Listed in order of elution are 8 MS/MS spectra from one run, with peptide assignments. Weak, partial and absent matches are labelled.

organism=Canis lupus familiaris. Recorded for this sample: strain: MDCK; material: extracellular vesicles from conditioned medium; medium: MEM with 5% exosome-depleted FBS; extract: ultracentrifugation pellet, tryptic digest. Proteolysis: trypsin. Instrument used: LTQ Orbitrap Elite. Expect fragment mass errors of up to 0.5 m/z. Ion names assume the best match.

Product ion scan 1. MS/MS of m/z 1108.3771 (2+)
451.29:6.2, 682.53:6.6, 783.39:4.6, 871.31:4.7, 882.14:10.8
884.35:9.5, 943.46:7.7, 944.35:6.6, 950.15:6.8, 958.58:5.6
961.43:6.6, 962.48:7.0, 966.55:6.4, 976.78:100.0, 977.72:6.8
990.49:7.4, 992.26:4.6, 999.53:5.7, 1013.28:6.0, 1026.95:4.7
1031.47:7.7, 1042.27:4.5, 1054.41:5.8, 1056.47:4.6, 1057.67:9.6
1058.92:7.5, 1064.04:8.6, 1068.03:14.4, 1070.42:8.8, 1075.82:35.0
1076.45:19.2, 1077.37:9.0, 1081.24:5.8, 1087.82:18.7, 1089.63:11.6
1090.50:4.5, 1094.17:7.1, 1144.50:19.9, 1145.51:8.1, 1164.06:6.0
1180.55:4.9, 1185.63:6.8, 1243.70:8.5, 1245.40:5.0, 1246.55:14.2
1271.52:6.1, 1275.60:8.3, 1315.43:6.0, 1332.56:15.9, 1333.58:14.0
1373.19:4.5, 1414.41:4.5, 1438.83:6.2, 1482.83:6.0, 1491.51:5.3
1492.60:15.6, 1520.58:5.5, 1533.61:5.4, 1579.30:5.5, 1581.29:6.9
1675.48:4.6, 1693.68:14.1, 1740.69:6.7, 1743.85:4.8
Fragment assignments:
y(4)+	451.29
y(7)+	783.39
b(7)+	882.14
y(8)+	943.46
y(18)++	976.78
b(9)+	1070.42
y(11)+	1144.50
y(11)+ iso1	1145.51
y(12)+	1245.40
b(12)+	1271.52
y(13)+	1332.56
y(13)+ iso1	1333.58
y(14)+	1492.60
Ranking:
1. M[Oxidation]DPDC[Carbamidomethyl]SC[Carbamidomethyl]STGGSC[Carbamidomethyl]TC[Carbamidomethyl]AGSC[Carbamidomethyl]K selected as M+2 (0.95)
Formula: C78H128N26O37S6 | Share of listed intensity explained: 36%

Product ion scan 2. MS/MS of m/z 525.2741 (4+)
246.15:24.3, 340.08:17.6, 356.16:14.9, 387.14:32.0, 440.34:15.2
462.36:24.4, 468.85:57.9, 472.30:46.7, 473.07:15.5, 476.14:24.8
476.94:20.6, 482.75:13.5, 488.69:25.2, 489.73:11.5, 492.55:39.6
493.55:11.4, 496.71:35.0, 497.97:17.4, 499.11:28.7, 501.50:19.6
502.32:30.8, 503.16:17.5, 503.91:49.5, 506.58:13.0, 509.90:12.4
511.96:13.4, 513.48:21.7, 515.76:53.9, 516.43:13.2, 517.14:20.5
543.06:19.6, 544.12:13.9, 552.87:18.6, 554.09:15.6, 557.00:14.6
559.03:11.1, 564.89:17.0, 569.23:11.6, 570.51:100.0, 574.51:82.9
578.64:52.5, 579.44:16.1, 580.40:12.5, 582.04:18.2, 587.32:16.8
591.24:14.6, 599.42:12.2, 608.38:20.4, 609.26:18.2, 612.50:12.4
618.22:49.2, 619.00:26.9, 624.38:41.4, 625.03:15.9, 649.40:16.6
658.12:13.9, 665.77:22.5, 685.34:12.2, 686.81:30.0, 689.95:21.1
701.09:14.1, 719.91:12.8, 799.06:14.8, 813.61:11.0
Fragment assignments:
y(2)+	246.15
y(4)+	472.30
b(4)+	502.32
y(12)++	574.51
y(15)++	719.91
y(17)++	799.06
Ranking:
1. GLH[Carbamidomethyl]HSAGPHPPGKGPAAPEAR (0.25)
2. GLHH[Carbamidomethyl]SAGPHPPGKGPAAPEAR (0.25)
3. [Carbamidomethyl]-GLHHSAGPHPPGKGPAAPEAR (0.15)
4. other (0.35)
Too few site-determining ions to place the modification firmly.

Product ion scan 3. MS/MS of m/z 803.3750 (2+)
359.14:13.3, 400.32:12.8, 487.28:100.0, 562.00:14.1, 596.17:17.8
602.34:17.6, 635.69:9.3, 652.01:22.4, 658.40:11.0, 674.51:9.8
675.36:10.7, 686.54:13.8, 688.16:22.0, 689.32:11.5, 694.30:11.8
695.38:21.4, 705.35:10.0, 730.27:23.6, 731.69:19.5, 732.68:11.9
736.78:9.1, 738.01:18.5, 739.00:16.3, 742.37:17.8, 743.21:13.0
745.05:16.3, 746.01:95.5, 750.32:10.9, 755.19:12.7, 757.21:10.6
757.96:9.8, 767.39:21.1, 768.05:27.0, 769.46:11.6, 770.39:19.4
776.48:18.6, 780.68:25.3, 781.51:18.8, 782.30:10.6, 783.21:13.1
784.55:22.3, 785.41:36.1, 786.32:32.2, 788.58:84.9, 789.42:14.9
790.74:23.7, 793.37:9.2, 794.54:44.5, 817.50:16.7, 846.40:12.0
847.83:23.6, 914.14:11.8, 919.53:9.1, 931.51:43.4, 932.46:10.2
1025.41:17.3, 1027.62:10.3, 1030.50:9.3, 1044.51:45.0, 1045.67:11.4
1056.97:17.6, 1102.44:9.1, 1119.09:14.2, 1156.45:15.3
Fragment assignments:
y(3)+	400.32
y(4)+	487.28
b(5)+	562.00
y(5)+	602.34
y(11)++	652.01
b(6)+	675.36
y(12)++	695.38
y(6)+	730.27
y(13)++	746.01
p-H2O++	794.54
y(7)+	817.50
y(8)+	931.51
y(8)+ iso1	932.46
y(9)+	1044.51
y(9)+ iso1	1045.67
b(10)-NH3+	1102.44
Ranking:
1. DTSEELNSQDSPRK (0.99)
Formula: C63H104N20O29 | Share of listed intensity explained: 38%

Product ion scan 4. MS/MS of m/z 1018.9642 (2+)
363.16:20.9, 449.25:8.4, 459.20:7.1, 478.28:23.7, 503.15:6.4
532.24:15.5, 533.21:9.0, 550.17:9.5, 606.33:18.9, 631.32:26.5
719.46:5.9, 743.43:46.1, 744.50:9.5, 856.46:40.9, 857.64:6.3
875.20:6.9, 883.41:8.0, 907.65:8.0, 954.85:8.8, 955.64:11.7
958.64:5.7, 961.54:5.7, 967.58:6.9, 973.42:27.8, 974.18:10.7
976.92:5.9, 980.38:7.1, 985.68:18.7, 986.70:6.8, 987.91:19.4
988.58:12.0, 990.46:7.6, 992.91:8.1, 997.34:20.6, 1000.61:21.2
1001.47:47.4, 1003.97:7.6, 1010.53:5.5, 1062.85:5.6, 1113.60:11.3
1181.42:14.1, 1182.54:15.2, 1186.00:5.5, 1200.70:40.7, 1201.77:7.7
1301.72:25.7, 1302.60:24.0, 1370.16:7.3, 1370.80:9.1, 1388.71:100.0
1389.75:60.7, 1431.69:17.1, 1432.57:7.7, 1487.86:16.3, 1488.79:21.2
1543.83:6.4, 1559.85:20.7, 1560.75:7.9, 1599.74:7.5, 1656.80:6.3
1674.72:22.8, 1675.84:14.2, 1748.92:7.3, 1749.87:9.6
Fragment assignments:
y(3)+	363.16
b(3)+	449.25
y(4)+	478.28
b(4)-H2O+	532.24
b(4)+	550.17
y(5)+	606.33
b(5)-H2O+	631.32
y(6)+	743.43
y(6)+ iso1	744.50
y(7)+	856.46
y(7)+ iso1	857.64
y(15)++	875.20
y(16)++	954.85
y(8)-H2O+	967.58
y(8)+	985.68
y(8)+ iso1	986.70
y(9)+	1113.60
b(10)+	1181.42
y(10)-H2O+	1182.54
y(10)+	1200.70
y(10)+ iso1	1201.77
y(11)+	1301.72
y(11)+ iso1	1302.60
y(12)-H2O+	1370.80
y(12)+	1388.71
y(12)+ iso1	1389.75
b(12)+	1431.69
b(12)+ iso1	1432.57
y(13)+	1487.86
b(13)+	1559.85
b(13)+ iso1	1560.75
b(14)-H2O+	1656.80
b(14)+	1674.72
b(14)+ iso1	1675.84
y(15)+	1748.92
y(15)+ iso1	1749.87
Ranking:
1. [Carbamidomethyl]-AC[Carbamidomethyl]C[Carbamidomethyl]TVSTSQELHKDTSR (0.90)
Formula: C79H133N27O32S2 | Share of listed intensity explained: 69%

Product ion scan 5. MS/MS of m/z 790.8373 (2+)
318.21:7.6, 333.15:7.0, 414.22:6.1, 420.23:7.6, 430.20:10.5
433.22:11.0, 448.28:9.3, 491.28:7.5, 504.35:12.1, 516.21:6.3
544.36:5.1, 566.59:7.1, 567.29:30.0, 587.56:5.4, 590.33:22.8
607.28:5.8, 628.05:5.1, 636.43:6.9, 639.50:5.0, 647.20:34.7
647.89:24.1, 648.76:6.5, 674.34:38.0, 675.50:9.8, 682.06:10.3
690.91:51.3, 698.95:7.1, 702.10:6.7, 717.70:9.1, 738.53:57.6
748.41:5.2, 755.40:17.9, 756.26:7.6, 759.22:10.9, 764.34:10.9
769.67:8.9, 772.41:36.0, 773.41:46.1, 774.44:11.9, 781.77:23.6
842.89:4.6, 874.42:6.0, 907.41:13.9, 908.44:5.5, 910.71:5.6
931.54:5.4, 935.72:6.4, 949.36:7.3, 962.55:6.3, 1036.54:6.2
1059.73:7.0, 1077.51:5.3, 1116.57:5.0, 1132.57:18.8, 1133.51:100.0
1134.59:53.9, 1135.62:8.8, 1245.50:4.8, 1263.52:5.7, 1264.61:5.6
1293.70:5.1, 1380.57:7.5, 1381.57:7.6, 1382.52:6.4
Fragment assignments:
y(3)+	318.21
a(4)+	420.23
b(4)-H2O+	430.20
y(4)+	433.22
b(4)+	448.28
y(5)+	504.35
y(11)++	567.29
y(12)++	647.20
y(7)+	674.34
y(7)+ iso1	675.50
y(13)-H2O++	682.06
y(13)++	690.91
y(14)-H2O++	738.53
a(7)+	764.34
y(8)-NH3+	772.41
p-H2O++	781.77
b(8)+	907.41
b(8)+ iso1	908.44
y(9)-H2O+	931.54
y(9)+	949.36
y(10)+	1036.54
b(10)+	1077.51
y(11)-NH3+	1116.57
y(11)+	1133.51
y(11)+ iso1	1134.59
b(12)-H2O+	1245.50
b(12)+	1263.52
b(12)+ iso1	1264.61
y(12)+	1293.70
y(13)+	1380.57
y(13)+ iso1	1381.57
Ranking:
1. SISC[Carbamidomethyl]PSC[Carbamidomethyl]N[Deamidated]GLADGNK (0.99)
Formula: C61H101N19O26S2 | Share of listed intensity explained: 65% | Protein match: Teneurin-4 (TENM4, A0A8C0S9E6)

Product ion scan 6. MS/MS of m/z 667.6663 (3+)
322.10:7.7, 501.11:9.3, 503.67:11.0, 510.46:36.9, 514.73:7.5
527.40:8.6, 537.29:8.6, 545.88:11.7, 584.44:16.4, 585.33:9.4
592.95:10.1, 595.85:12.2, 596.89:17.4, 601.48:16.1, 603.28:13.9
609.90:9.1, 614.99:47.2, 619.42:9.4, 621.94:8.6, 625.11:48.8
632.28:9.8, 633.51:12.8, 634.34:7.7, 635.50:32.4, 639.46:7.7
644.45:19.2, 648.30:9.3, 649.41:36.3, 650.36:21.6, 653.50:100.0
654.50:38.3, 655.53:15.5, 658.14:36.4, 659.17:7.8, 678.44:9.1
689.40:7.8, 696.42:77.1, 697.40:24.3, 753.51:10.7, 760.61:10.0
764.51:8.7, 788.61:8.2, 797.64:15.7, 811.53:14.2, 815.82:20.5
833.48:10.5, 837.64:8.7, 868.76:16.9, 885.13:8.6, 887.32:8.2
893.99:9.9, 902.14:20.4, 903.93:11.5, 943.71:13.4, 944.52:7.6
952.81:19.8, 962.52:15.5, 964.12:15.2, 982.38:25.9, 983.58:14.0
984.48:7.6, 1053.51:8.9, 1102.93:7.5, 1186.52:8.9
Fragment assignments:
y(10)++	510.46
b(12)++	527.40
b(13)++	595.85
y(12)++ or y(19)+++	603.28
y(20)+++	635.50
b(14)-H2O++	644.45
b(14)++	653.50
y(7)-H2O+	678.44
y(14)++	689.40
y(7)+	696.42
y(7)+ iso1	697.40
y(16)++	797.64
y(8)+	811.53
b(17)++	815.82
y(18)++	868.76
y(19)++	903.93
y(20)++	952.81
b(11)+	982.38
b(12)+	1053.51
Ranking:
1. PPAAATDTAADAHDPARPGAK (0.99)
Formula: C84H133N27O30 | Share of listed intensity explained: 42% | Protein match: Alpha-2-macroglobulin (A2M, Q7SIH1)

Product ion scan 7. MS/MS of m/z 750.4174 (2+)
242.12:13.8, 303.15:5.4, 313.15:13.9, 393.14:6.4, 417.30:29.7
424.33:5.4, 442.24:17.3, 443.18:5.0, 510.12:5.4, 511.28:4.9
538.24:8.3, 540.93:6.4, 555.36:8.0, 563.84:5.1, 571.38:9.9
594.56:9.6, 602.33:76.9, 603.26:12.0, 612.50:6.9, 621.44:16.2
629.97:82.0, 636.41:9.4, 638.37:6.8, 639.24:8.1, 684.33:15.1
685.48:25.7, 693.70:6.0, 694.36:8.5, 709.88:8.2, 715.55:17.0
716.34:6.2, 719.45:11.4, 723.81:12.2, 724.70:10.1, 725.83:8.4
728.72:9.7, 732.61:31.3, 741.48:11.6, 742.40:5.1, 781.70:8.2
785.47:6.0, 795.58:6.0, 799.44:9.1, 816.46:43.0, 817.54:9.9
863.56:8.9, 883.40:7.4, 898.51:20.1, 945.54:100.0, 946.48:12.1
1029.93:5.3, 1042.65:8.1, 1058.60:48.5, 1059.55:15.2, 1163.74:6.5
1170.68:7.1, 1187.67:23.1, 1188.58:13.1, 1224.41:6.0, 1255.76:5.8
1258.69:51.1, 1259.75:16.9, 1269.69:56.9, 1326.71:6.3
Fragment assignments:
b(2)+	242.12
y(2)+	303.15
b(3)+	313.15
y(3)+	417.30
b(4)-H2O+	424.33
b(4)+	442.24
b(4)+ iso1	443.18
b(5)-NH3+	538.24
b(5)+	555.36
y(9)++	594.56
y(4)+	602.33
y(4)+ iso1	603.26
y(10)++	629.97
b(6)+	684.33
y(11)++	694.36
y(5)+	715.55
p-H2O++	741.48
b(7)+	785.47
y(6)-NH3+	799.44
y(6)+	816.46
y(6)+ iso1	817.54
b(8)+	898.51
y(7)+	945.54
y(7)+ iso1	946.48
y(8)+	1058.60
y(8)+ iso1	1059.55
y(9)-NH3+	1170.68
y(9)+	1187.67
y(9)+ iso1	1188.58
y(10)+	1258.69
y(10)+ iso1	1259.75
Ranking:
1. LQAEIETLK[Carbamidomethyl]NQR (0.90)
Formula: C63H110N20O22 | Share of listed intensity explained: 67%

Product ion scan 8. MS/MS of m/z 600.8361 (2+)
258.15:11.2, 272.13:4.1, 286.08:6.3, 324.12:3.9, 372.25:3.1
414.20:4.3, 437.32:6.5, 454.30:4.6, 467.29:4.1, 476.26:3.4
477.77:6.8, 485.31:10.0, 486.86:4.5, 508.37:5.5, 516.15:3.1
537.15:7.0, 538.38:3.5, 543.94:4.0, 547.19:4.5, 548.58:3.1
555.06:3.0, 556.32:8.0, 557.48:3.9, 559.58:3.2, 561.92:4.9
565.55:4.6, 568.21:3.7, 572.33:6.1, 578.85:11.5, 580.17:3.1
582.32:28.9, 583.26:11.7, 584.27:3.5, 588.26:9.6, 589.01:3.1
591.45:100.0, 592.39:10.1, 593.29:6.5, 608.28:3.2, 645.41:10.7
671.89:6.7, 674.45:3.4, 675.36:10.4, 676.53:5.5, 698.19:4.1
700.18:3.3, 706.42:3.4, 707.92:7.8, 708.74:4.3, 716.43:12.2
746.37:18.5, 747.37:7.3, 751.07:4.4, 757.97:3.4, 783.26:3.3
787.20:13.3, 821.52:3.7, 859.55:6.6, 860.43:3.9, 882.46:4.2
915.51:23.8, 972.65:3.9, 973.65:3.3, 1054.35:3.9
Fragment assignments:
a(2)+	258.15
b(2)+	286.08
b(3)+	414.20
b(4)-H2O+	467.29
b(4)+	485.31
b(5)+	556.32
b(5)+ iso1	557.48
y(6)+	588.26
p-H2O++	591.45
y(7)+	645.41
y(8)+	716.43
b(8)+	783.26
y(9)+	787.20
b(9)+	882.46
y(10)+	915.51
Ranking:
1. [Carbamidomethyl]-DIQAAGGIVTAK (0.60)
2. D[Carbamidomethyl]IQAAGGIVTAK (0.10)
3. other (0.30)
Too few site-determining ions to place the modification firmly.